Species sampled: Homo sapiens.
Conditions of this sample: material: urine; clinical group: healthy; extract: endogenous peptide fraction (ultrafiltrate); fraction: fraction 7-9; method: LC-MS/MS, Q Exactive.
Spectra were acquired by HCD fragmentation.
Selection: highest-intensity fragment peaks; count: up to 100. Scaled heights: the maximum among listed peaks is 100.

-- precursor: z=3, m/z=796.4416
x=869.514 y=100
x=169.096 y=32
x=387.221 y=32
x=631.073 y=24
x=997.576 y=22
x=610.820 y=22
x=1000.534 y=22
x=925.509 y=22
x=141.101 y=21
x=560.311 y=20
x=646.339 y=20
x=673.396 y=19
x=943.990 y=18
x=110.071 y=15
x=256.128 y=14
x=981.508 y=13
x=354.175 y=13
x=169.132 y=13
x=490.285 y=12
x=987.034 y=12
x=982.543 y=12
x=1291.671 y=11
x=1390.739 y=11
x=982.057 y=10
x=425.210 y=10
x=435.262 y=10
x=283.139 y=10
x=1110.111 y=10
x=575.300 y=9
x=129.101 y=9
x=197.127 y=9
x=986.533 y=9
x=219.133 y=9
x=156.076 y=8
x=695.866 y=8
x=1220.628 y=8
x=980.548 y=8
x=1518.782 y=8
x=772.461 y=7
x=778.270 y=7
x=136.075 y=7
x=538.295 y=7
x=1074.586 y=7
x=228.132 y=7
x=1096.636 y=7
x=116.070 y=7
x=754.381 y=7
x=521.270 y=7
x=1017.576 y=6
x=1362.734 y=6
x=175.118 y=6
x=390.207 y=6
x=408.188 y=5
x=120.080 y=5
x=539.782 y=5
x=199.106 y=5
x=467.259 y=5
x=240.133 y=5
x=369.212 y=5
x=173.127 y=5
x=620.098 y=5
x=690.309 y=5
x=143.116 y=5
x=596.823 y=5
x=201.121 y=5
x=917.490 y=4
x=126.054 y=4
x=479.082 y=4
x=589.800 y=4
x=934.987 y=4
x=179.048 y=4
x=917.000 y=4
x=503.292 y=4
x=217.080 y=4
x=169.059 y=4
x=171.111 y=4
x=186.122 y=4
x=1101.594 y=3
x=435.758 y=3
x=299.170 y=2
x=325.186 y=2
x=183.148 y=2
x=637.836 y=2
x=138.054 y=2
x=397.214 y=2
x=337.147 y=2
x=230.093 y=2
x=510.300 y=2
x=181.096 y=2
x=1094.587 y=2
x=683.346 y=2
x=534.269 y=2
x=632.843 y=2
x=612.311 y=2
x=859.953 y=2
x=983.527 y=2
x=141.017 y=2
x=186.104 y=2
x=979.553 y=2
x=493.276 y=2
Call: APANALPARSEAAAVQPVIGISQR 99%
Calculated monoisotopic mass: 2386.3081 Da
Precursor error: -2.1 ppm
Cleavages seen: 17 of 23
Neutral mass: 2386.303 Da
Order not fixed by the main ion series: A1-P2, P7-E11, S22-Q23
Labelled peaks: 175.118 (y1); 390.207 (y3); 503.292 (y4); 560.311 (y5); 673.396 (y6); 772.461 (y7); 869.514 (y8); 435.262 (y8^2); 997.576 (y9); 1096.636 (y10); 925.509 (y18^2); 982.057 (y19^2); 1017.576 (y20^2); 1074.586 (y21^2); 1110.111 (y22^2); 169.096 (b2); 240.133 (b3); 354.175 (b4); 425.210 (b5); 538.295 (b6); 539.782 (b11^2); 575.300 (b12^2); 1220.628 (b13); 610.820 (b13^2); 1291.671 (b14); 646.339 (b14^2); 1390.739 (b15); 695.866 (b15^2); 1518.782 (b16); 979.553 (y9-18); 980.548 (y9-17); 490.285 (y9-18^2); 917.000 (y18-17^2); 1101.594 (y22-17^2); 337.147 (b4-17); 408.188 (b5-17); 521.270 (b6-17); 141.101 (a2); 397.214 (a5); 510.300 (a6); 1362.734 (a15); 143.116 (int(AV-28)); 169.132 (int(PV-28)); 171.111 (int(AV)); 173.127 (int(IS-28)); 197.127 (int(PV)); 201.121 (int(IS)); 217.080 (int(SE)); 228.132 (int(VQ)); 283.139 (int(PAN)); 299.170 (int(NAL)); 325.186 (int(VQP)); 467.259 (int(PANAL))